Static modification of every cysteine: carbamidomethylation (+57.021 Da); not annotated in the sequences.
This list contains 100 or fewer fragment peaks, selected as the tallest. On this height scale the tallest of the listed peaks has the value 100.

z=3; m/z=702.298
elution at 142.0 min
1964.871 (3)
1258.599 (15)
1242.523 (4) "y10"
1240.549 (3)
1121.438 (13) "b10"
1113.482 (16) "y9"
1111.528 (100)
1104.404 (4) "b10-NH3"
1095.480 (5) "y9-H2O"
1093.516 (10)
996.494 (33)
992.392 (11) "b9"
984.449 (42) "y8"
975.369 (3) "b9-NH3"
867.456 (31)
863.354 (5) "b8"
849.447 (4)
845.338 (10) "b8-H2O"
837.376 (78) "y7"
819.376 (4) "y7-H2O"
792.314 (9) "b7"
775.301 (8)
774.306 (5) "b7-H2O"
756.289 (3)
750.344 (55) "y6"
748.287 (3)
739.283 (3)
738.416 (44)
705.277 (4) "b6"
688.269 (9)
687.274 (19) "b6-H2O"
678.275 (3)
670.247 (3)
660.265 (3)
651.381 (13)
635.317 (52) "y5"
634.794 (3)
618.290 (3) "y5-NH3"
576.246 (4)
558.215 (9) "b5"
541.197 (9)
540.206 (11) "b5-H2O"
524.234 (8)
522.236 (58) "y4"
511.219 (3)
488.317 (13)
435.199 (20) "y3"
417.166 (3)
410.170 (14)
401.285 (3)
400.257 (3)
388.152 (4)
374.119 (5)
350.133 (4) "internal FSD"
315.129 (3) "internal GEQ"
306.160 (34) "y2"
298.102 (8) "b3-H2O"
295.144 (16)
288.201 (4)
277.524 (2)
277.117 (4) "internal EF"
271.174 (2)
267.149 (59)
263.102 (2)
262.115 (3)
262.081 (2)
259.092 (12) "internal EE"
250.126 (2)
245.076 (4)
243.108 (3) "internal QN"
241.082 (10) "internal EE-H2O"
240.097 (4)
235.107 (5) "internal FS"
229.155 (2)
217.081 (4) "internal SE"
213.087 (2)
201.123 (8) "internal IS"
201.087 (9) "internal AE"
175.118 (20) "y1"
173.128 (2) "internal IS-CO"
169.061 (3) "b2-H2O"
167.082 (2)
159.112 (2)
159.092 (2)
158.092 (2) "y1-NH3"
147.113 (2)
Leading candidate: EGEQNFSAEEFSDISEMR
Est. probability: 98%
Elemental formula: C87H129N23O36S | Explained intensity: 55% | Cleavages seen: 13 of 17 | Organism: Homo sapiens | Precursor neutral mass: 2103.872 Da | Residues the ladder does not order: E1-N5

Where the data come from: The sample material stems from Homo sapiens. Proteolysis was carried out with trypsin. The method of fragmentation was HCD.